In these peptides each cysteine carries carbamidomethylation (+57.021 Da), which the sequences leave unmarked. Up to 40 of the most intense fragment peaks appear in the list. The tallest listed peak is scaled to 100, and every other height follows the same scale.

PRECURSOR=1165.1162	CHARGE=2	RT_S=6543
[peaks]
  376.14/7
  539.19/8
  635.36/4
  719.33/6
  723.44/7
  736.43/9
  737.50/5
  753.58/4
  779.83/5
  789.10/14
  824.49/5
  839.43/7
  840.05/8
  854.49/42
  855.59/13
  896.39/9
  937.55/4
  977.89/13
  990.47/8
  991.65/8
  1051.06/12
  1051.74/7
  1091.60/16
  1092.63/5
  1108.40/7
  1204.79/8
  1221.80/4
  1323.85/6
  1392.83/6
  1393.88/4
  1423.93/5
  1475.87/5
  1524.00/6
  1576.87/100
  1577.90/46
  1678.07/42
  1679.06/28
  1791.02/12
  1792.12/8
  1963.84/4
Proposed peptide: NNFYITPSGMLTK[+8.0142]PQFDLVK[+8.0142] - 99%
Theoretical neutral mass: 2328.2159 Da
Precursor error: +0.8 ppm
Share of listed intensity explained: 86%
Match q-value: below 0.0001
Protein match: Amidohydrolase family protein (NWMN_2479, A0A0H3KJ04)
Species: Staphylococcus aureus
Neutral mass: 2328.218 Da
Order not fixed by the main ion series: P7-S8, G9-M10, P14-K20
Interpreted peaks: 376.14 = b3; 539.19 = b4; 635.36 = b5-NH3; 736.43 = b6-NH3; 737.50 = b6-NH3+i; 789.10 = y14(2+); 839.43 = y15(2+); 854.49 = y7; 855.59 = y7+i; 896.39 = y16(2+); 937.55 = b8; 977.89 = y17(2+); 990.47 = y8; 1051.06 = y18(2+); 1091.60 = y9; 1092.63 = y9+i; 1108.40 = b10-NH3; 1204.79 = y10; 1392.83 = y12; 1393.88 = y12+i; 1475.87 = b13; 1576.87 = y14; 1577.90 = y14+i; 1678.07 = y15; 1679.06 = y15+i; 1791.02 = y16; 1792.12 = y16+i

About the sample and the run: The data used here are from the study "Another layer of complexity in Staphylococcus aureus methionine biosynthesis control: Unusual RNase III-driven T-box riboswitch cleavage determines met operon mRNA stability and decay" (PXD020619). The sample material stems from Staphylococcus aureus subsp. aureus str. Newman. The protease used was trypsin. The spectra were recorded with CID fragmentation. MS2 resolution: low (0.5 m/z tolerance).